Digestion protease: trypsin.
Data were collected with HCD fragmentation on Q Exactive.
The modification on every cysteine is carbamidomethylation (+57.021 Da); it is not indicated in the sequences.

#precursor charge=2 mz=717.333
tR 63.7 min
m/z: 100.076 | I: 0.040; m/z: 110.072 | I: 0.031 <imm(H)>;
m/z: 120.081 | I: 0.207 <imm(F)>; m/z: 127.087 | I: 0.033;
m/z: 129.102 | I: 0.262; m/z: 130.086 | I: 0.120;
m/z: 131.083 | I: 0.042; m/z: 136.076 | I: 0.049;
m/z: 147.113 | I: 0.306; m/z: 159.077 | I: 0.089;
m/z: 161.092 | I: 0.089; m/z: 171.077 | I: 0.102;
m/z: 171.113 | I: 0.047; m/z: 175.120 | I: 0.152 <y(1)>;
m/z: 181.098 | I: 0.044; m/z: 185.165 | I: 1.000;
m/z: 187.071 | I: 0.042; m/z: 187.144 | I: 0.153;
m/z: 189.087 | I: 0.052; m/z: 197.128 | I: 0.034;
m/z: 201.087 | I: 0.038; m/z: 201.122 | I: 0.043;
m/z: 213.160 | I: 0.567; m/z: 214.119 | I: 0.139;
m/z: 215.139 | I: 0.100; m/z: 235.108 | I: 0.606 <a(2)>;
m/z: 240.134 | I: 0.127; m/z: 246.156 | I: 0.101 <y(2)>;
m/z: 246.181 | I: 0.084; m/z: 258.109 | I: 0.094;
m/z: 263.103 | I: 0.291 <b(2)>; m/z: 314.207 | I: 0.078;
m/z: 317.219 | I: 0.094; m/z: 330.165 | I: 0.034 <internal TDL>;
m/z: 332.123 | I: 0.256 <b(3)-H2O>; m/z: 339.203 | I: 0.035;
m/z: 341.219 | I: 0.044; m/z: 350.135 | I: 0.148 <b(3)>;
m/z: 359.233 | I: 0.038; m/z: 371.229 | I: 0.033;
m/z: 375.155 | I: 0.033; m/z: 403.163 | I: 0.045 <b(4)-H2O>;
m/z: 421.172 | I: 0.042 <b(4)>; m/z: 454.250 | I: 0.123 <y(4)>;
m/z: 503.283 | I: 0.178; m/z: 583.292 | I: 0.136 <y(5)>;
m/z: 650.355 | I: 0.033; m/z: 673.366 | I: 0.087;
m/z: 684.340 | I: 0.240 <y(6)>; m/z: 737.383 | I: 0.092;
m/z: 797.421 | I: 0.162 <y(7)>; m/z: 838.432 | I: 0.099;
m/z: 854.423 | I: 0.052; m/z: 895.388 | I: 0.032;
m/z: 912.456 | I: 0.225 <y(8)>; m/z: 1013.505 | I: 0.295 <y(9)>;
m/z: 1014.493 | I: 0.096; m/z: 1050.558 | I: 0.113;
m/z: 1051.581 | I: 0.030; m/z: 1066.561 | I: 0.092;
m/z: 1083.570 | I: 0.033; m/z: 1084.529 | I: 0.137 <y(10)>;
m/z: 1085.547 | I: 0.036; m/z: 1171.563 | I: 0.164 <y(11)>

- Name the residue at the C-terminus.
  R, arginine.

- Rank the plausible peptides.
  DFSATDLTEHAAR (confidence 0.99)

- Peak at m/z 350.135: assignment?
  The signal at m/z 350.135 corresponds to b(3), namely the first 3 residues (DFS), charge 1+.

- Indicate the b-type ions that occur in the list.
  b2, b3 and b4.